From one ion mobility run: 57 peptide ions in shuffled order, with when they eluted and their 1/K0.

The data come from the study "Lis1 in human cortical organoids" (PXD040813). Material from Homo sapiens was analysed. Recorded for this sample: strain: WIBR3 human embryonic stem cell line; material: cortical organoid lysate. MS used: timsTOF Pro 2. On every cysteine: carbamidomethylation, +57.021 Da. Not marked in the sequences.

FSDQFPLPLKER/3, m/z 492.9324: 52.1 min, 1/K0 0.724
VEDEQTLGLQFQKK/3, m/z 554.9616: 34.4 min, 1/K0 0.836
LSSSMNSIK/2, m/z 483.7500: 15.1 min, 1/K0 0.786
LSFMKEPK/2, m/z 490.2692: 21.4 min, 1/K0 0.839
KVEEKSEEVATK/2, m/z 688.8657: 3.7 min, 1/K0 0.928
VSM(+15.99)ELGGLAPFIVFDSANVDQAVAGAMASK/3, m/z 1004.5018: 100.3 min, 1/K0 1.058
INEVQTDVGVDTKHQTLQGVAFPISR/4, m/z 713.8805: 53.7 min, 1/K0 0.900
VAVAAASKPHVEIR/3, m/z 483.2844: 19.8 min, 1/K0 0.833
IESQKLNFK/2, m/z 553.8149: 16.2 min, 1/K0 0.856
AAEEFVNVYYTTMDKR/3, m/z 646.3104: 52.2 min, 1/K0 0.875
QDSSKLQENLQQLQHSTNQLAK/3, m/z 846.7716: 44.7 min, 1/K0 0.992
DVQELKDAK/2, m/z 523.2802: 9.7 min, 1/K0 0.858
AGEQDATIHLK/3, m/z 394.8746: 15.4 min, 1/K0 0.692
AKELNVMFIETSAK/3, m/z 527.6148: 47.9 min, 1/K0 0.761
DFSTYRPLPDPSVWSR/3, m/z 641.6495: 60.9 min, 1/K0 0.834
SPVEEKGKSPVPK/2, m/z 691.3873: 7.4 min, 1/K0 0.938
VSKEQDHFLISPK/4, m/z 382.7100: 22.7 min, 1/K0 0.725
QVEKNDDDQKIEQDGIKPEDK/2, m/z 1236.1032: 14.5 min, 1/K0 1.177
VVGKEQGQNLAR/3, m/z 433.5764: 7.5 min, 1/K0 0.718
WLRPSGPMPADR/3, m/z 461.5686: 30.7 min, 1/K0 0.701
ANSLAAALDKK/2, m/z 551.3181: 18.3 min, 1/K0 0.878
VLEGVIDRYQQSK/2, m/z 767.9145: 35.3 min, 1/K0 1.035
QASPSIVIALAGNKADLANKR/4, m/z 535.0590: 47.7 min, 1/K0 0.821
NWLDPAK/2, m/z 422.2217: 31.6 min, 1/K0 0.748
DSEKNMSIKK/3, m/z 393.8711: 3.7 min, 1/K0 0.655
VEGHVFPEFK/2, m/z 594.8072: 35.0 min, 1/K0 0.891
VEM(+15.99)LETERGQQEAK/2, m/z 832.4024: 9.7 min, 1/K0 1.012
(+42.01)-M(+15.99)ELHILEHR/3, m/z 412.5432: 35.3 min, 1/K0 0.688
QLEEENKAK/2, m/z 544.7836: 0.0 min, 1/K0 0.843
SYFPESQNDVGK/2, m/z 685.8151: 29.4 min, 1/K0 0.948
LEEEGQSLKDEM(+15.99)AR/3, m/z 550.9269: 15.1 min, 1/K0 0.808
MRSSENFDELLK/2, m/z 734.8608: 41.3 min, 1/K0 0.954
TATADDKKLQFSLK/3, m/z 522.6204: 27.1 min, 1/K0 0.781
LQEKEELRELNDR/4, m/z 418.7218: 20.4 min, 1/K0 0.735
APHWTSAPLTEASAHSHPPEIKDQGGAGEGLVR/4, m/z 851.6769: 49.5 min, 1/K0 0.989
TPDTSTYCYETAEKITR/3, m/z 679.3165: 34.3 min, 1/K0 0.896
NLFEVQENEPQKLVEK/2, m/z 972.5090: 48.5 min, 1/K0 1.136
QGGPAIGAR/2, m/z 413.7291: 2.6 min, 1/K0 0.735
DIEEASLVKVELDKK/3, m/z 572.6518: 45.4 min, 1/K0 0.803
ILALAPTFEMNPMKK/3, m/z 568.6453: 60.2 min, 1/K0 0.850
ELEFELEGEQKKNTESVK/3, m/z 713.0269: 32.6 min, 1/K0 0.916
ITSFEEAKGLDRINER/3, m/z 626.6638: 35.0 min, 1/K0 0.887
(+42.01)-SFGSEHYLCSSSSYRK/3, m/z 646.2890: 33.6 min, 1/K0 0.849
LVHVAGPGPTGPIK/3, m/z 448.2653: 28.8 min, 1/K0 0.708
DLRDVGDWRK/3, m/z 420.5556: 26.5 min, 1/K0 0.709
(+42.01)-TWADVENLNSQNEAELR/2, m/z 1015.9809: 79.4 min, 1/K0 1.167
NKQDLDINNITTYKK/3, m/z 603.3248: 29.5 min, 1/K0 0.838
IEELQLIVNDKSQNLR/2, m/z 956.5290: 50.7 min, 1/K0 1.110
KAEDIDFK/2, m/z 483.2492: 12.6 min, 1/K0 0.807
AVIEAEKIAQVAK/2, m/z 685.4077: 35.3 min, 1/K0 0.992
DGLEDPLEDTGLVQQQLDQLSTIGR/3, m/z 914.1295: 95.6 min, 1/K0 0.953
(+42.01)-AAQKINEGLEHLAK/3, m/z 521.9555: 44.6 min, 1/K0 0.788
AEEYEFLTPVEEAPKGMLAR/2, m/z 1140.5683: 63.4 min, 1/K0 1.221
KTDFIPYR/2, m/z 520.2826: 26.2 min, 1/K0 0.824
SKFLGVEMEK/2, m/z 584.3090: 31.9 min, 1/K0 0.884
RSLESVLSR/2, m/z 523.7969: 54.6 min, 1/K0 0.848
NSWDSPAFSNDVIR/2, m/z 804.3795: 54.3 min, 1/K0 0.994